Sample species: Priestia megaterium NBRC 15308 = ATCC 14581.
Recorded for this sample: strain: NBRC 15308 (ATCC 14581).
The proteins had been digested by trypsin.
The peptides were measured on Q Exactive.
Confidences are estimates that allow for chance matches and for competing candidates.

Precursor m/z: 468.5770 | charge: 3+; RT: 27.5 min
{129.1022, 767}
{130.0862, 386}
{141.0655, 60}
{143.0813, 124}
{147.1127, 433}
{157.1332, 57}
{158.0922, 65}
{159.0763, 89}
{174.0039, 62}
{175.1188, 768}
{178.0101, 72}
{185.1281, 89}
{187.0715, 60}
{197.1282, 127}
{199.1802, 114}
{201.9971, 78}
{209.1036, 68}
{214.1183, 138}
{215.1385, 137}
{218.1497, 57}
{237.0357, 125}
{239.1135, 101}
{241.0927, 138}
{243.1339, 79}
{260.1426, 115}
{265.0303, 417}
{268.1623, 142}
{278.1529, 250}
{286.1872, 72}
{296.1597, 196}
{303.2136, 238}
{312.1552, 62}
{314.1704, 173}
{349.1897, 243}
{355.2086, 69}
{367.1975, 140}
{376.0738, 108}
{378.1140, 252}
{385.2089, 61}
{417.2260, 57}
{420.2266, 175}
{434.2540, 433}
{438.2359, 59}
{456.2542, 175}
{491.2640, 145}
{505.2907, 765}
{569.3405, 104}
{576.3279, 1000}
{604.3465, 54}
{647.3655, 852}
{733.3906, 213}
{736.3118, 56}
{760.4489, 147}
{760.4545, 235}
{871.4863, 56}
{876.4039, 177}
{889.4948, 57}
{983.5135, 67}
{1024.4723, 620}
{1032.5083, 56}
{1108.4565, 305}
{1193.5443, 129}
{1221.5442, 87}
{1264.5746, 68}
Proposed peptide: SKEFEDVLTHAK, probability 90%
Mods: none; Calculated monoisotopic mass: 1402.7092 Da; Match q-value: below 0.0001; Taxon: Priestia megaterium
Assignments: [(129.1022, "y1-H2O"), (147.1127, "y1"), (130.0862, "y1-NH3"), (456.2542, "y4"), (569.3405, "y5"), (355.2086, "y3"), (218.1497, "y2"), (736.3118, "b6")]